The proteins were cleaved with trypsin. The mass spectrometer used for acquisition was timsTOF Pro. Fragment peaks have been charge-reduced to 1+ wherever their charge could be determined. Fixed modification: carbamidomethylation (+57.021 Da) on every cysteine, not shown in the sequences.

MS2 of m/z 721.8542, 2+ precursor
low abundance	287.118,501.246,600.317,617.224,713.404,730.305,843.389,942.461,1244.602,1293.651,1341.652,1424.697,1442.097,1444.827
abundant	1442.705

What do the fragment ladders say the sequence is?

The precursor ion at m/z 721.8542 carries charge 2+, so its neutral mass is 1441.694 Da.

y ions, from the C-terminus, starting at water plus a proton (19.018):
y2 287.118: +268.100 = maybe H + M; order not shown
y ion 501.246: +214.128 = maybe L/I + T; order not shown
y ion 600.317: +99.071 = V
y ion 713.404: +113.087 = L/I
y ion 1244.602: +531.198 = a gap (residues unknown)
y ion 1341.652: +97.050 = P
The whole peptide (MH+) lies 101.05 above the last y ion, matching T

b series, N-terminal end first, starting from the mass of a proton (1.007):
b ion 617.224: +616.217 = a gap (residues unknown)
b ion 730.305: +113.081 = L/I
b ion 843.389: +113.084 = L/I
b ion 942.461: +99.072 = V
b ion 1293.651: +351.190 = a gap (residues unknown)
Subtract the last b ion from the whole peptide (MH+, less water): 131.04 = M

The complement of y 1244.602 lies 418.12 from b 617.224: a gap (residues unknown)
The complement of y 287.118 lies 137.06 from b 1293.651: H

Sequence with mass gaps: TP[418.12 Da]LLV[214.128 Da]HM. Each L may be isoleucine.

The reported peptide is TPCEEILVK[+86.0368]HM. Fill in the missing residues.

C[+57.0215]EE weighs 418.116, for the gap of 418.12.
K[+86.0368] weighs 214.132, for the gap of 214.128.
Peptide mass: 1441.695 Da (calculated).

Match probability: 0.90
Identified fragments: 287.118 [y2+], 501.246 [y3+], 600.317 [y4+], 617.224 [b5+], 713.404 [y5+], 730.305 [b6+], 843.389 [b7+], 942.461 [b8+], 1244.602 [y9+], 1293.651 [b10+], 1341.652 [y10+], 1442.705 [prec+]